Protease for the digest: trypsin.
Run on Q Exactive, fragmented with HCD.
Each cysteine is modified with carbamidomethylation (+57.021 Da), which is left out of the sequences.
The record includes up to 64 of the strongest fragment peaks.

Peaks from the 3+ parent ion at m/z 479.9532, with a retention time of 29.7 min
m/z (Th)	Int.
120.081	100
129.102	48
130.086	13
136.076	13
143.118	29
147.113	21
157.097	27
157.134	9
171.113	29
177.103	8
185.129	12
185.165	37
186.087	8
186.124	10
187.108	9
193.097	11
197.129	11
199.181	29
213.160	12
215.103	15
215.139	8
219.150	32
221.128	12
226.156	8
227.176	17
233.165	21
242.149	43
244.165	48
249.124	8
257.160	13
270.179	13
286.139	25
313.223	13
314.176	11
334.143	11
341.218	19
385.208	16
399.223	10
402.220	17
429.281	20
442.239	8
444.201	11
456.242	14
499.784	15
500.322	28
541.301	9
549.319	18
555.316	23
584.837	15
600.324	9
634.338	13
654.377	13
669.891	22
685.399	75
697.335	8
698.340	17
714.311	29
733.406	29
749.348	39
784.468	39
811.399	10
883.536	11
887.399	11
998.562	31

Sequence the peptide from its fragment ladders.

The precursor, m/z 479.9532 with charge state 3+, has neutral mass 1436.838 Da.

Take water plus a proton (19.018) as the start and read the y series from the C-terminus:
y1 147.113: +128.095 = K
y2 244.165: +97.052 = P
y4 429.281: +185.116 = a gap that may be G + K (this step gives no order)
y5 500.322: +71.041 = A
y7 685.399: +185.077 = a gap that may be A + N, or G + Q (this step gives no order)
y8 784.468: +99.069 = V
y9 883.536: +99.068 = V
y10 998.562: +115.026 = D
Taking the last y ion from MH+ leaves 439.28 = an open gap

In the b series, reading runs from the N-terminus and begins at a proton (1.007):
b(n) 157.097: +156.090 = a gap that may be R, or G + V (this step gives no order)
b(n) 270.179: +113.082 = L/I
b(n) 341.218: +71.039 = A
b(n) 555.316: +214.098 = a gap that may be D + V (this step gives no order)
b(n) 654.377: +99.061 = V

From b 341.218, y 998.562 and the neutral mass: 99.07 = V

That gives [156.090 Da]LAVDVV[185.077 Da]A[185.116 Da]PK; these steps do not settle the rest. Read L as L or I.

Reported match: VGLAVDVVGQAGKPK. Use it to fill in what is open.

- VG: calculated 156.090, observed 156.090
- GQ: calculated 185.080, observed 185.077
- GK: calculated 185.116, observed 185.116
Calculated mass 1436.835 Da; observed 1436.838 Da.

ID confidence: secure, 99%
Identified fragments: y7 at 685.40, y2 at 244.17, a2 at 129.10, y5-NH3^2 at 242.15, y8 at 784.47, y10 at 998.56, internal-GL-CO at 143.12, internal-GL at 171.11, y5 at 500.32, b2 at 157.10, internal-AVD at 286.14, b6 at 555.32, y14^2 at 669.89, y1 at 147.11, y4 at 429.28, b4 at 341.22, y11^2 at 549.32, internal-AVDV at 385.21, internal-VD at 215.10, y12^2 at 584.84, y10^2 at 499.78, b7 at 654.38, b3 at 270.18, a4 at 313.22, internal-AGK at 257.16, y1-NH3 at 130.09, internal-LA at 185.13, y9 at 883.54, internal-LAVD at 399.22, internal-GK at 186.12, internal-VD-CO at 187.11, internal-LA-CO at 157.13, internal-GQ at 186.09, y2-H2O at 226.16